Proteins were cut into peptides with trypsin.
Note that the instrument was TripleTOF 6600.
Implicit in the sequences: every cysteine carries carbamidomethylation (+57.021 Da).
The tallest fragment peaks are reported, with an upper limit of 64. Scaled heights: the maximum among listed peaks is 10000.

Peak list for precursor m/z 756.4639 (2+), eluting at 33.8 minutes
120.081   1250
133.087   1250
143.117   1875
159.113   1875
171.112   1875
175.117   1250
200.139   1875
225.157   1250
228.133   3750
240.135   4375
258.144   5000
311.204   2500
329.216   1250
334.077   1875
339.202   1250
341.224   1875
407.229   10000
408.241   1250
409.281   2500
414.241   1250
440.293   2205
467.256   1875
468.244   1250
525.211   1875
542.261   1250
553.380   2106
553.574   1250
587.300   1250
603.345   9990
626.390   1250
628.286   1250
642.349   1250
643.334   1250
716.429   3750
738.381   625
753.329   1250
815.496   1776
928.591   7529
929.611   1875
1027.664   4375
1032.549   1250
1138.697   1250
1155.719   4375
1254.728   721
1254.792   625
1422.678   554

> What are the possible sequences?
VASVQVIVIPVPYK, very strong

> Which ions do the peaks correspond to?
407.229	y_3
603.345	y_5
716.429	y_6
815.496	y_7
928.591	y_8
1027.664	y_9
1155.719	y_10
1254.792	y_11
171.112	b_2
258.144	b_3
1138.697	y_10-NH3
240.135	b_3-H2O
339.202	b_4-H2O
467.256	b_5-H2O
468.244	b_5-NH3
143.117	a_2
200.139	int(VQ-CO)
228.133	int(VQ)
409.281	int(VIPV)